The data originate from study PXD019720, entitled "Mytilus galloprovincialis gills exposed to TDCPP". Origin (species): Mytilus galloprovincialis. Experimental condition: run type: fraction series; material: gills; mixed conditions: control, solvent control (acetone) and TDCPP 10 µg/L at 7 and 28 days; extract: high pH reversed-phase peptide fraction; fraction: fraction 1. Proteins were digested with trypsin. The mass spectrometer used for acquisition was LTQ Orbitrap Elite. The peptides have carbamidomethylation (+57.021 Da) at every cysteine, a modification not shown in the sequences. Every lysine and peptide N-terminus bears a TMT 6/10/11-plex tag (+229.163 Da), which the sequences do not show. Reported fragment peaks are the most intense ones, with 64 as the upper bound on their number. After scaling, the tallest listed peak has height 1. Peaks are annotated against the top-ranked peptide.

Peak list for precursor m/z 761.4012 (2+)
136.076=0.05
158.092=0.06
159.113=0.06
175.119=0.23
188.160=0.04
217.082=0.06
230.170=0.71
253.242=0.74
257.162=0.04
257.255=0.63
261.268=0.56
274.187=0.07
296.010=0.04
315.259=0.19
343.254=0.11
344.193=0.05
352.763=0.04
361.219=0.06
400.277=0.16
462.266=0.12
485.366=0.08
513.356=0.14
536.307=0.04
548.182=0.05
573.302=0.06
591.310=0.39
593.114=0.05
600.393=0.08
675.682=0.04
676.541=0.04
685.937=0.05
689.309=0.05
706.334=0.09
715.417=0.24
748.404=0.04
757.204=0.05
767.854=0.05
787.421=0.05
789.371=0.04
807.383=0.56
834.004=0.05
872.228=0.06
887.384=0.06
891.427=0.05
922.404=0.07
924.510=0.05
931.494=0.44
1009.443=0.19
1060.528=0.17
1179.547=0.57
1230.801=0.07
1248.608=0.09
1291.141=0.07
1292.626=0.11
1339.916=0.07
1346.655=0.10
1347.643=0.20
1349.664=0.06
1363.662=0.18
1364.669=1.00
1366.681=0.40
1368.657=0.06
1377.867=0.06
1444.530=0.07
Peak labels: 158.092 -> y1-NH3 | 175.119 -> y1 | 217.082 -> DT internal | 230.170 -> tag ion | 257.162 -> y2-NH3 | 274.187 -> y2 | 315.259 -> a1 | 343.254 -> b1 | 344.193 -> y3-NH3 | 361.219 -> y3 | 400.277 -> b2 | 462.266 -> y4 | 485.366 -> a3 | 513.356 -> b3 | 573.302 -> y5-H2O | 591.310 -> y5 | 600.393 -> b4 | 689.309 -> y6-NH3 | 706.334 -> y6 | 715.417 -> b5 | 789.371 -> y7-H2O | 807.383 -> y7 | 922.404 -> y8 | 931.494 -> b7 | 1009.443 -> y9 | 1060.528 -> b8 | 1179.547 -> y11 | 1248.608 -> b10
Proposed peptides:
1) IGISDTDETSVR 0.99
Mods: only the fixed ones
Precursor mass error: -0.4 ppm
Intensity explained: 49%
Bonds covered: 11 of 11
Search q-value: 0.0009
Species: Mytilus galloprovincialis